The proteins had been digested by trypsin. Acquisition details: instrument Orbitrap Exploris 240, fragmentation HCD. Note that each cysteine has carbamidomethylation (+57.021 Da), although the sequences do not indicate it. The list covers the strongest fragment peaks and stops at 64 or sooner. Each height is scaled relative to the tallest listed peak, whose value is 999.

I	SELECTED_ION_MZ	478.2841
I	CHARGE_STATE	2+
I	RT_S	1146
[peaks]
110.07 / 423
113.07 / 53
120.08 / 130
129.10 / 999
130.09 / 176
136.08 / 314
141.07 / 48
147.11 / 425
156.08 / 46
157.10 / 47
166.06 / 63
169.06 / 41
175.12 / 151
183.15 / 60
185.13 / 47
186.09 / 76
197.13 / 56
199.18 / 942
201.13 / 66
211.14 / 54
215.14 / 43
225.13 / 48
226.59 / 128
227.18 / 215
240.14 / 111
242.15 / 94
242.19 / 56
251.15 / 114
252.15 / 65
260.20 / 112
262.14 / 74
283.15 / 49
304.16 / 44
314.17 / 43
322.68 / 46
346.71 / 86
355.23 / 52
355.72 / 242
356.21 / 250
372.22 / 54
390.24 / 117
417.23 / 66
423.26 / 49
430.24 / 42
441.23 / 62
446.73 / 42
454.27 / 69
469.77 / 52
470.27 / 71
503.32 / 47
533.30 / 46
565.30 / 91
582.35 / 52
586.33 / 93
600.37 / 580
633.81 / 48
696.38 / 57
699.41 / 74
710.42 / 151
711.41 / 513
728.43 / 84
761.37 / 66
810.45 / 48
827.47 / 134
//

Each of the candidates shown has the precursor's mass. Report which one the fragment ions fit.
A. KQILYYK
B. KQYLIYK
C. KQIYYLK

KQIYYLK, candidate C.

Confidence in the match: near certain
Assignments: 129.10 y1-H2O, 130.09 y1-NH3, 136.08 imm. Y, 147.11 y1, 240.14 b2-NH3, 242.19 y2-H2O, 260.20 y2, 423.26 y3, 469.77 prec-NH3++, 533.30 b4, 586.33 y4, 696.38 b5, 699.41 y5, 810.45 y6-NH3, 827.47 y6